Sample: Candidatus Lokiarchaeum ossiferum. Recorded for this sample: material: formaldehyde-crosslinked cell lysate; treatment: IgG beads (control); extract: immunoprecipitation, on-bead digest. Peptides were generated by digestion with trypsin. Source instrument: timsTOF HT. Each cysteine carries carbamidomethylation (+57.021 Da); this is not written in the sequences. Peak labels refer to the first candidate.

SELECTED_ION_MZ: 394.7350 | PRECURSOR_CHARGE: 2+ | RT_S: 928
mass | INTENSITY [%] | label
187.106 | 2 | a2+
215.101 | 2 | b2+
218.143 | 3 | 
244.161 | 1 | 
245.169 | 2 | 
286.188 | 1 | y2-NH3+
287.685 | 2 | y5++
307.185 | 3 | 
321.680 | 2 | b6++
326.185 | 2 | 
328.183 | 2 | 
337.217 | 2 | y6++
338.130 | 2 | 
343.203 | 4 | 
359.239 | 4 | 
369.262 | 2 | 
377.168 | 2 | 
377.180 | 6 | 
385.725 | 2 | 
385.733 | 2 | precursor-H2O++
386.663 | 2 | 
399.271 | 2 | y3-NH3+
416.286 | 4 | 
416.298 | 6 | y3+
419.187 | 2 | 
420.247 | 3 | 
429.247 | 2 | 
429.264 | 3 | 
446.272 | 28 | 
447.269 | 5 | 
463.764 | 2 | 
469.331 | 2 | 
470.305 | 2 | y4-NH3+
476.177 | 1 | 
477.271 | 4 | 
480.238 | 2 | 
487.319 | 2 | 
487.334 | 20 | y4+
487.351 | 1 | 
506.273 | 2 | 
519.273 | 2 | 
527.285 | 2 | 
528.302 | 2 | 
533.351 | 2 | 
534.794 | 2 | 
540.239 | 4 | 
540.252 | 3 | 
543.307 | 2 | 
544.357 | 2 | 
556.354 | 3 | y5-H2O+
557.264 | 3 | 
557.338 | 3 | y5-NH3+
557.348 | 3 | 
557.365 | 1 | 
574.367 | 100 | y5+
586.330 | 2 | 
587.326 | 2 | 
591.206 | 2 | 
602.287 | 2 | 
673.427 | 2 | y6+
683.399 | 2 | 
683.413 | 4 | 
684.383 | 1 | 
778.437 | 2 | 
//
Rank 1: DVSALRK
Match confidence: 0.98
Elemental formula: C33H61N11O11
Explained intensity: 52%
Backbone bonds with an ion: 5 of 6
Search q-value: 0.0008
From protein: 50S ribosomal protein L7Ae (NEF87_001280, A0ABY6HNB2)
Protein's organism: Candidatus Lokiarchaeum
Residues the ladder does not order: L5-R6